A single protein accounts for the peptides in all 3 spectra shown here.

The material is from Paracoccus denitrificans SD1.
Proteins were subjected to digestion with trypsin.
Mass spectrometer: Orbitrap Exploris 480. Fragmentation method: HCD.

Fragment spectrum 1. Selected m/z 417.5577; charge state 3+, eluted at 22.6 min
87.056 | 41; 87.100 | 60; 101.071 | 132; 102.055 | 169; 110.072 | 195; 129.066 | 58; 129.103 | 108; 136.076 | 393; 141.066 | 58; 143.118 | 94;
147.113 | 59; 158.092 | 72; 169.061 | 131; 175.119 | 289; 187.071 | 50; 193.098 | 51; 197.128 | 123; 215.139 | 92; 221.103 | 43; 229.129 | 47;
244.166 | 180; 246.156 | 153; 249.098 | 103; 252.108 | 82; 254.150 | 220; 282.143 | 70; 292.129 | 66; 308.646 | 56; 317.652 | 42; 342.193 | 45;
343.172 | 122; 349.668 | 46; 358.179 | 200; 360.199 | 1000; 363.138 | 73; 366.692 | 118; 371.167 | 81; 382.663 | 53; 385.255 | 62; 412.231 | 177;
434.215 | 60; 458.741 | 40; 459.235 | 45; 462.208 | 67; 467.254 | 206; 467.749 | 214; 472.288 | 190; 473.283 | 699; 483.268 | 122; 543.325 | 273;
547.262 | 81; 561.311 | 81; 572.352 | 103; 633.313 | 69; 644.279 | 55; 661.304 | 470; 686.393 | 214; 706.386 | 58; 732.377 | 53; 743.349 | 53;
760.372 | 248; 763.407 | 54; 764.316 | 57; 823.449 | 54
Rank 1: EGIQHNVLNAR (prob. 0.99)
Ion assignments:
175.12	y1
246.16	y2
360.20	y3
473.28	y4
572.35	y5
686.39	y6
823.45	y7
412.23	y7^2
561.31	y10^2
187.07	b2
158.09	y1-NH3
229.13	y2-NH3
343.17	y3-NH3
467.75	y8-NH3^2
169.06	b2-H2O
282.14	b3-H2O
547.26	b5-H2O
661.30	b6-H2O
760.37	b7-H2O
102.06	a1
252.11	internal-HN
87.06	imm N
101.07	imm Q
110.07	imm H

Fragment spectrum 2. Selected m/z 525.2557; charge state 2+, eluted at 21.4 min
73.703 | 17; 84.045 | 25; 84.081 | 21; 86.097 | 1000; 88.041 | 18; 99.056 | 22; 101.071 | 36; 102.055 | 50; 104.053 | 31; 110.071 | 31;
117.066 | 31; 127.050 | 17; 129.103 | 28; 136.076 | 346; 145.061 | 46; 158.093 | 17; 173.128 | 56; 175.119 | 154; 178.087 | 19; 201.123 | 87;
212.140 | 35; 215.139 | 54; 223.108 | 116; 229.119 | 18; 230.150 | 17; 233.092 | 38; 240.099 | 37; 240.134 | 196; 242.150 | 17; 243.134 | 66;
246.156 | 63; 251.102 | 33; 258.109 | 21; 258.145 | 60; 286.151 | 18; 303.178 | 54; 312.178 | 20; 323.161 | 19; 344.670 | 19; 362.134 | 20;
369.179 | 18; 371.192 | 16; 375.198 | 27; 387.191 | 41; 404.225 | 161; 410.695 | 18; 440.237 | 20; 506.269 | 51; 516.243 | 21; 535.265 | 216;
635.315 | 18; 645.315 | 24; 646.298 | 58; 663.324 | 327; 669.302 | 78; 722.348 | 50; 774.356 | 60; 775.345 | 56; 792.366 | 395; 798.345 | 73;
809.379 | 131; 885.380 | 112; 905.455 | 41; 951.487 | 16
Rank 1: GSIEQMTQR (prob. 0.99)
Ion assignments:
175.12	y1
303.18	y2
404.23	y3
535.27	y4
663.32	y5
792.37	y6
905.46	y7
145.06	b2
258.15	b3
387.19	b4
158.09	y1-NH3
286.15	y2-NH3
645.32	y5-H2O
323.16	y5-H2O^2
774.36	y6-H2O
775.35	y6-NH3
127.05	b2-H2O
240.13	b3-H2O
369.18	b4-H2O
117.07	a2
230.15	a3
173.13	internal-SI-CO
201.12	internal-SI
215.14	internal-IE-CO
240.10	internal-EQ-H2O
243.13	internal-IE
258.11	internal-EQ
371.19	internal-IEQ
84.05	imm E-H2O
86.10	imm L/I
101.07	imm Q
102.06	imm E
104.05	imm M
Probably co-isolated: YSEYMEAR [z=2] - y2 246.16, b2 251.10, y3 375.20, y5 669.30, y6 798.35, y7 885.38

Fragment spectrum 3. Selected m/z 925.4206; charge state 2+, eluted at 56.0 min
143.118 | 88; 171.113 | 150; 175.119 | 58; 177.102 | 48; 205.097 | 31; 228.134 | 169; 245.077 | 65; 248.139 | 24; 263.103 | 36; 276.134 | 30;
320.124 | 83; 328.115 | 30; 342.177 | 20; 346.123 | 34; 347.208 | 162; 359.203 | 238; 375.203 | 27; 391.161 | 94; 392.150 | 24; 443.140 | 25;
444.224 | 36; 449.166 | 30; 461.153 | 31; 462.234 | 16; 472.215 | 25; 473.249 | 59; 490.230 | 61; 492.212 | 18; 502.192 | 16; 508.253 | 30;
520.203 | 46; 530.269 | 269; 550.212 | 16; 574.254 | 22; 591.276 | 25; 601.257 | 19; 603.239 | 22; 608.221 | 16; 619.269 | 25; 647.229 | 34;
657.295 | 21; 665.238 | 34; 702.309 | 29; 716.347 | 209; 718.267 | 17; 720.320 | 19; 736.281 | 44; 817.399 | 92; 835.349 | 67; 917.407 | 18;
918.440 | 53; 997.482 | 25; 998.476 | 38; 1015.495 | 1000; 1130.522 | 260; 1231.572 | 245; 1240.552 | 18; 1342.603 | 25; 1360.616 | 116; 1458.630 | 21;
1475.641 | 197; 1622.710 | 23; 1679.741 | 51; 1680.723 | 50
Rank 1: VAGFDETDPTTWGNPSR (prob. 0.99)
Ion assignments:
175.12	y1
359.20	y3
473.25	y4
530.27	y5
716.35	y6
817.40	y7
918.44	y8
1015.50	y9
508.25	y9^2
1130.52	y10
1231.57	y11
1360.62	y12
1475.64	y13
1622.71	y14
1679.74	y15
171.11	b2
228.13	b3
375.20	b4
490.23	b5
619.27	b6
720.32	b7
835.35	b8
342.18	y3-NH3
997.48	y9-H2O
998.48	y9-NH3
1342.60	y12-H2O
472.22	b5-H2O
601.26	b6-H2O
702.31	b7-H2O
143.12	a2
347.21	a4
462.23	a5
591.28	a6
177.10	internal-GF-CO
205.10	internal-GF
245.08	internal-DE
263.10	internal-FD
276.13	internal-AGF
320.12	internal-GFD
328.12	internal-DET-H2O
346.12	internal-DET
391.16	internal-AGFD
449.17	internal-GFDE
461.15	internal-DETD
657.30	internal-PTTWGN

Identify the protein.
Protein translocase subunit SecA (secA, A1B592).

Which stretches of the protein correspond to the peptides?
GSIEQMTQR (195-203), EGIQHNVLNAR (462-472), VAGFDETDPTTWGNPSR (865-881).

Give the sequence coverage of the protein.
They account for 37 of the protein's 901 residues (4%).